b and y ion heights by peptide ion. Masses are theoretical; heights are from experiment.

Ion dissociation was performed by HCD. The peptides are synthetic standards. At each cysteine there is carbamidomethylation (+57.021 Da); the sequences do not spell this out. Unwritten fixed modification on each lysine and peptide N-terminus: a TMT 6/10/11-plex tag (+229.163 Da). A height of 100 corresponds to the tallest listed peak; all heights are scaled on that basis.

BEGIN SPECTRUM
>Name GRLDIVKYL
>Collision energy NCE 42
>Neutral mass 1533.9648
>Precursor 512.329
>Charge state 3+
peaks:
  132.102 1 = y1
  222.150 15 = b2 2+
  278.692 2 = b3 2+
  295.165 5 = y2
  336.206 100 = b4 2+
  392.748 6 = b5 2+
  442.282 5 = b6 2+
  443.293 3 = b2
  556.377 1 = b3
  620.911 1 = b7 2+
  624.898 3 = y8 2+
  652.423 18 = y3
  671.404 10 = b4
  751.492 10 = y4
  784.488 4 = b5
  864.576 7 = y5
  883.556 6 = b6
  979.603 1 = y6
END SPECTRUM

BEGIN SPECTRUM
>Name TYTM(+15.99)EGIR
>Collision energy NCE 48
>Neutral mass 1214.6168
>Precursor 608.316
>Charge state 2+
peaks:
  175.119 100 = y1
  288.203 6 = y2
  331.218 44 = b1
  345.224 71 = y3
  474.267 17 = y4
  494.281 30 = b2
  595.329 42 = b3
  742.364 4 = b4
  871.407 1 = b5
  928.428 1 = b6
END SPECTRUM

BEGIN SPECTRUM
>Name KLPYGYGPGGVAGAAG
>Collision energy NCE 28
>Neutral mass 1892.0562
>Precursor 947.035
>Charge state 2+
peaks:
  147.076 3 = y2
  218.114 1 = y3
  275.135 2 = y4
  346.172 6 = y5
  445.241 2 = y6
  502.262 1 = y7
  587.428 20 = b1
  656.336 12 = y9
  667.897 3 = b8 2+
  696.408 14 = b9 2+
  700.512 28 = b2
  713.358 13 = y10
  724.919 73 = b10 2+
  774.453 100 = b11 2+
  809.971 86 = b12 2+
  838.482 70 = b13 2+
  874.001 72 = b14 2+
  876.421 2 = y11
  909.519 40 = b15 2+
  933.442 3 = y12
  960.628 9 = b4
  1017.650 6 = b5
  1180.713 12 = b6
  1193.559 4 = y14
  1237.734 11 = b7
  1306.643 2 = y15
  1391.809 2 = b9
  1448.830 2 = b10
  1547.899 2 = b11
END SPECTRUM